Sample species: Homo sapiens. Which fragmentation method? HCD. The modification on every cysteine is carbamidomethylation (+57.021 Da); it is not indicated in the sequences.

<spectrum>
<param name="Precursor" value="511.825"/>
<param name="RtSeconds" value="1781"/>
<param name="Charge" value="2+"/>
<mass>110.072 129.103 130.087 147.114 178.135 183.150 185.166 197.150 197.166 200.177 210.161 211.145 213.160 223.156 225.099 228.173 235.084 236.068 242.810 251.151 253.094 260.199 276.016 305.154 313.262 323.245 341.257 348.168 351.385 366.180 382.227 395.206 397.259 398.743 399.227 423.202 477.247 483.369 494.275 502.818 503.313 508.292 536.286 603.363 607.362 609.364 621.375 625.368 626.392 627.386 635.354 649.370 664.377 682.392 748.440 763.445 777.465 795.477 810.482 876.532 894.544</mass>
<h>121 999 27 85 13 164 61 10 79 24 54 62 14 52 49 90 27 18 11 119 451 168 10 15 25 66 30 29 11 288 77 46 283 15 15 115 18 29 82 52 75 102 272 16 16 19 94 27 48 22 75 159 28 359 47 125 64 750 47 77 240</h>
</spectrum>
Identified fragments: 110.07 (imm H), 129.10 (y1-H2O), 130.09 (y1-NH3), 147.11 (y1), 185.17 (VI-CO internal), 200.18 (a2), 210.16 (b2-H2O), 211.15 (b2-NH3), 213.16 (VI internal), 223.16 (HI-CO internal), 225.10 (DH-CO internal), 228.17 (b2), 251.15 (HI internal), 253.09 (DH internal), 260.20 (y2), 313.26 (a3), 323.25 (b3-H2O), 341.26 (b3), 366.18 (IDH internal), 382.23 (b7^2), 397.26 (y3), 399.23 (IGID internal), 423.20 (GIDH internal), 494.28 (y4-H2O), 502.82 (precursor-H2O^2), 503.31 (precursor-NH3^2), 607.36 (y5-H2O), 609.36 (b6-NH3), 625.37 (y5), 626.39 (b6), 664.38 (y6-H2O), 682.39 (y6), 763.45 (b7), 777.47 (y7-H2O), 795.48 (y7), 876.53 (b8), 894.54 (y8)
ID: KVIGIDHIK, very strong, 99%
Modified residues: none
Molecular formula: C47H83N13O12
Explained intensity: 80%
Bonds covered: 7 of 8
Taxon: Homo sapiens
Neutral mass: 1021.635 Da
Stretches of unproven order: I5-D6